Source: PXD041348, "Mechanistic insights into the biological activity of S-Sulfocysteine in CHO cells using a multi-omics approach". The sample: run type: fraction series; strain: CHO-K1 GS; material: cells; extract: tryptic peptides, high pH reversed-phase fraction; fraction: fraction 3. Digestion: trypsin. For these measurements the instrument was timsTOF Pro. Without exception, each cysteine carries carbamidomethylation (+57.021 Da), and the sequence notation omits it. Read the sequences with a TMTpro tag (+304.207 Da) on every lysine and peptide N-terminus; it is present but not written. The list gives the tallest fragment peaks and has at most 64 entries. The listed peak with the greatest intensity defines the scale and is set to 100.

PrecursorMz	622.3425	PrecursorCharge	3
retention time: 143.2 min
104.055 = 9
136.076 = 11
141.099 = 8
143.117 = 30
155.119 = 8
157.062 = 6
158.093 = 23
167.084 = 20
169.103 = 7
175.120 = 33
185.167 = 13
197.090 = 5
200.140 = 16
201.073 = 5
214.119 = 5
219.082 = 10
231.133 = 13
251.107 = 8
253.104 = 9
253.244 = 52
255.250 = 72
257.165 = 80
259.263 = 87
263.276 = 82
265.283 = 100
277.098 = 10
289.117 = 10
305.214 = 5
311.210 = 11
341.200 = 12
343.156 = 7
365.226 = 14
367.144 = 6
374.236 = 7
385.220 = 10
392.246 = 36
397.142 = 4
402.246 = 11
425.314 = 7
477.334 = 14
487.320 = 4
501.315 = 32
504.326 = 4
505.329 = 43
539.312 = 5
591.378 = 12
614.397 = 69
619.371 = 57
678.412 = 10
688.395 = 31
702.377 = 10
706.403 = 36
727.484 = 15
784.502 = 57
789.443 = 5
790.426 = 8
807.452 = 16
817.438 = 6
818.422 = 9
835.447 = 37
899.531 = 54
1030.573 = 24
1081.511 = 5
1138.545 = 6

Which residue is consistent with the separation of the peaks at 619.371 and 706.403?
A residue mass of 87.032, that of serine (S), matches the observed gap of 87.032.

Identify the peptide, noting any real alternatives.
SLNSEMDGILVNLR (0.99)

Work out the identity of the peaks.
104.055	imm(M)
158.093	y(1)-NH3
175.120	y(1)
214.119	internal-VN
305.214	whole tag
385.220	y(3)-NH3
392.246	b(1)
402.246	y(3)
477.334	a(2)
487.320	b(2)-H2O
501.315	y(4)
505.329	b(2)
591.378	a(3)
614.397	y(5)
619.371	b(3)
678.412	a(4)
688.395	b(4)-H2O
706.403	b(4)
727.484	y(6)
784.502	y(7)
807.452	a(5)
817.438	b(5)-H2O
818.422	b(5)-NH3
835.447	b(5)
899.531	y(8)
1030.573	y(9)
1081.511	b(7)
1138.545	b(8)

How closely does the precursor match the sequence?
Calc. m/z 622.3422, error +0.4 ppm.

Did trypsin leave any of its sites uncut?
There are none.

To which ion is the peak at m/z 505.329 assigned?
m/z 505.329 corresponds to b(2), i.e. the first 2 residues (SL), charge 1+.